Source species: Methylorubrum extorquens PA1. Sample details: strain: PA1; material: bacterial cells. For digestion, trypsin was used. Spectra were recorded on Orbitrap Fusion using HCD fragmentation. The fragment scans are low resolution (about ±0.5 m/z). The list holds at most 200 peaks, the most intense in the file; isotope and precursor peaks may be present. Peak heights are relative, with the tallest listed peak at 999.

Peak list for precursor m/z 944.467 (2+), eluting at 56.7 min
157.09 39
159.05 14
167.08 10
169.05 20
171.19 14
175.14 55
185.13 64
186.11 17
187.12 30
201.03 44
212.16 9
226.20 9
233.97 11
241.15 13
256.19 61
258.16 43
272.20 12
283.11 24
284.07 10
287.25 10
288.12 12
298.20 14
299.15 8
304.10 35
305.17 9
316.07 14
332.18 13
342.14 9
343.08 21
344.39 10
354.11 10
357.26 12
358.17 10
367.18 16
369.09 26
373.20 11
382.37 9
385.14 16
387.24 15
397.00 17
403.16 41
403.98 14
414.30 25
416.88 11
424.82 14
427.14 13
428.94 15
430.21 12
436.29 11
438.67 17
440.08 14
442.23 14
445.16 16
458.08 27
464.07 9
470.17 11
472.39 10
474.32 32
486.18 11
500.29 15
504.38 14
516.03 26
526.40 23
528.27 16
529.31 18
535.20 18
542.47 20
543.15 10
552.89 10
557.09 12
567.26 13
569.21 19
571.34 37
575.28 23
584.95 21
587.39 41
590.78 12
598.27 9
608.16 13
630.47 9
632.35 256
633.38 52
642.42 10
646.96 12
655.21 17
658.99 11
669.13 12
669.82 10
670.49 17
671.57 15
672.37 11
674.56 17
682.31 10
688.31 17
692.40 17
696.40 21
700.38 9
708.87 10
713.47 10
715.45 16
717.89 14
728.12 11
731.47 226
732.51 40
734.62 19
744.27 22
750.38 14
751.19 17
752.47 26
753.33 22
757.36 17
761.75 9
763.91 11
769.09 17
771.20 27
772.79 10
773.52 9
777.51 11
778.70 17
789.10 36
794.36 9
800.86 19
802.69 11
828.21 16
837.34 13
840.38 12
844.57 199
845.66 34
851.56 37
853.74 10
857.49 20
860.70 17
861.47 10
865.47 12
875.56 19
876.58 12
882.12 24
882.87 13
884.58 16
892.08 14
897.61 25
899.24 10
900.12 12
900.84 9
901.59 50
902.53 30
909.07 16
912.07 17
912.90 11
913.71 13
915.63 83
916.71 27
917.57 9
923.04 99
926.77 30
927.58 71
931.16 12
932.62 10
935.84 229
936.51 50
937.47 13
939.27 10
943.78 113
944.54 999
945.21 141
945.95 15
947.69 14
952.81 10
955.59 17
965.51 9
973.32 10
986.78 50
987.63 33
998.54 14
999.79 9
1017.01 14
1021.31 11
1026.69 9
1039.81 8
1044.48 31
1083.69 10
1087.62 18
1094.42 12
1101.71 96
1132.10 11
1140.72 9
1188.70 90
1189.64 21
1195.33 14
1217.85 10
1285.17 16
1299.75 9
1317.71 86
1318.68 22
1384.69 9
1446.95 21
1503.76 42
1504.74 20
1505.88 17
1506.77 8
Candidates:
1. ALAEGEESDAAIVGTAVER (99%)
Elemental formula: C78H130N22O32
Monoisotopic mass: 1886.9222 Da
Bonds covered: 16 of 18
Protein: SDR family NAD(P)-dependent oxidoreductase (KEC54_10655, A0AAX3WK37)
Protein positions: 506-524
Protein's organism: Methylorubrum extorquens
Interpreted peaks: 175.14 y1, 185.13 b2, 256.19 b3, 304.10 y2, 357.26 a4, 403.16 y3, 403.98 y3 isotope, 414.30 a5, 442.23 b5, 474.32 y4, 571.34 b6, 575.28 y5, 632.35 y6, 633.38 y6 isotope, 682.31 b7-H2O, 700.38 b7, 713.47 y7-H2O, 731.47 y7, 732.51 y7 isotope, 752.47 y15²⁺, 844.57 y8, 845.66 y8 isotope, 897.61 y9-H2O, 915.63 y9, 916.71 y9 isotope, 935.84 prec-H2O²⁺, 1044.48 b11, 1101.71 y11, 1188.70 y12, 1189.64 y12 isotope, 1317.71 y13, 1318.68 y13 isotope, 1503.76 y15, 1504.74 y15 isotope